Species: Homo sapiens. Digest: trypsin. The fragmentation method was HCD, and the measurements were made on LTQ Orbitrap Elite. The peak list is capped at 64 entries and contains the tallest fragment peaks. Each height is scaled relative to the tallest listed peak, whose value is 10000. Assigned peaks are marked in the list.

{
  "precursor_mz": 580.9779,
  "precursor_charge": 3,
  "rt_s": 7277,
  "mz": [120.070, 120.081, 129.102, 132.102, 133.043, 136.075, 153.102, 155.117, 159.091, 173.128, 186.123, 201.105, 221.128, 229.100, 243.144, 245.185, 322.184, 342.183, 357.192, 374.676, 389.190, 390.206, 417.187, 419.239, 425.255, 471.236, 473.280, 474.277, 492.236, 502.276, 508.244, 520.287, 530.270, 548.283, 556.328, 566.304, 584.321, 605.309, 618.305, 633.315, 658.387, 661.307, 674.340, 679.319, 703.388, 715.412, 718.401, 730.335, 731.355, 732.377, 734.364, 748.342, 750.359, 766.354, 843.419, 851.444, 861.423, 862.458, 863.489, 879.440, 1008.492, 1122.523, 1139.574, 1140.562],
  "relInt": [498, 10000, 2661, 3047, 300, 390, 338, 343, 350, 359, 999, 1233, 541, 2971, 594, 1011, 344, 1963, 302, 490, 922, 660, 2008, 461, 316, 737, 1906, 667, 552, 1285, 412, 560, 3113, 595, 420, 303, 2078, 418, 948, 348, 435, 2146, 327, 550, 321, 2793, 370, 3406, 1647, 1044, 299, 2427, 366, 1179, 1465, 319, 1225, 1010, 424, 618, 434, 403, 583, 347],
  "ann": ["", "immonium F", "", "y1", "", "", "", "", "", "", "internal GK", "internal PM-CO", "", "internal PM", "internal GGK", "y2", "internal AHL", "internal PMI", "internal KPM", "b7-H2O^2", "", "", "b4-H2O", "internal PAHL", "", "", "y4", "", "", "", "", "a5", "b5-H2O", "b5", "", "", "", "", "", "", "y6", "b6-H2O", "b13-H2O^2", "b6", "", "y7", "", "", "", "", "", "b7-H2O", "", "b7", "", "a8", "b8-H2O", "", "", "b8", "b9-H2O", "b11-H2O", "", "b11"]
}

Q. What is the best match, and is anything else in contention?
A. EPAHLMSLFGGKPMII
Confidence: 99%

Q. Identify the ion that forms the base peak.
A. That peak, m/z 120.081, is immonium F: the immonium ion of phenylalanine.

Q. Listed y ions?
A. y1, y2, y4, y6 and y7.